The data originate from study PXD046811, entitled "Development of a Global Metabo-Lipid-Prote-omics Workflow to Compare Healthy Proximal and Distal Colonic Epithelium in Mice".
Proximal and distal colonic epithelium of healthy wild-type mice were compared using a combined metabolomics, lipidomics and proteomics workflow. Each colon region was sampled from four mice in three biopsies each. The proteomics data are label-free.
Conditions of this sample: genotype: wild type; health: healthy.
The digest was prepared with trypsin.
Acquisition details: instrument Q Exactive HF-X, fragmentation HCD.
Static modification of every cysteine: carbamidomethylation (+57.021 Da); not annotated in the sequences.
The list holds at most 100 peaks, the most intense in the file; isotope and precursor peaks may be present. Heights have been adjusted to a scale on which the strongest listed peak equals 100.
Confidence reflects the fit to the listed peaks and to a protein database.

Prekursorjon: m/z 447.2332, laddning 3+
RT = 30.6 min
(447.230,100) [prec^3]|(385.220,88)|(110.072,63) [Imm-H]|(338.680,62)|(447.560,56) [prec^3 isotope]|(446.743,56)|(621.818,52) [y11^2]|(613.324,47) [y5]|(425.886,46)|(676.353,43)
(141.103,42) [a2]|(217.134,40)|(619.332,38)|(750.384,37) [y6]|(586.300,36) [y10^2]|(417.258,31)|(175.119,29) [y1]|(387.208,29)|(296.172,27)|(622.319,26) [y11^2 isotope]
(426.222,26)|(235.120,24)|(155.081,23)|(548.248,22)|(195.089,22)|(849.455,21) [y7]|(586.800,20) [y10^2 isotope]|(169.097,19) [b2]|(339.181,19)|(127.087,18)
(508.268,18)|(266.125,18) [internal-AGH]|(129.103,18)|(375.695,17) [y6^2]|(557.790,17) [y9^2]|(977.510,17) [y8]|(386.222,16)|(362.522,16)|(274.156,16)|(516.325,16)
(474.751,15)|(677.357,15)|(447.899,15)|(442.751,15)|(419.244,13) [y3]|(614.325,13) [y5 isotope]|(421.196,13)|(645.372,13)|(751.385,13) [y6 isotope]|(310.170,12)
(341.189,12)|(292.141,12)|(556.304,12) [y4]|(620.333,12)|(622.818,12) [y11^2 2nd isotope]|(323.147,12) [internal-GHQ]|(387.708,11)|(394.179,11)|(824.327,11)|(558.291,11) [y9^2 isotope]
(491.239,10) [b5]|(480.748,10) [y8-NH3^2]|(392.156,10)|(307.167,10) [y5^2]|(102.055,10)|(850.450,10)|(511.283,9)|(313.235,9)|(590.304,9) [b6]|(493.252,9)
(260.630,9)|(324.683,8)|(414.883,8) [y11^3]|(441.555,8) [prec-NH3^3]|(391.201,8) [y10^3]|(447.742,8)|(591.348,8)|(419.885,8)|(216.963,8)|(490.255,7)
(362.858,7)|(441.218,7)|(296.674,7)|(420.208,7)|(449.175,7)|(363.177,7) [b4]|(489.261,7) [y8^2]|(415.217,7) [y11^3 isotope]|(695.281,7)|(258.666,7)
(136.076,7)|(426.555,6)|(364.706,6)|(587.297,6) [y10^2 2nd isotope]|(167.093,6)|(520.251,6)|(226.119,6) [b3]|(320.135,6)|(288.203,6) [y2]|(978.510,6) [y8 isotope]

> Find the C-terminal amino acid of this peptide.
R = arginine.

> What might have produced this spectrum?
PAGHQVHGHMLR, secure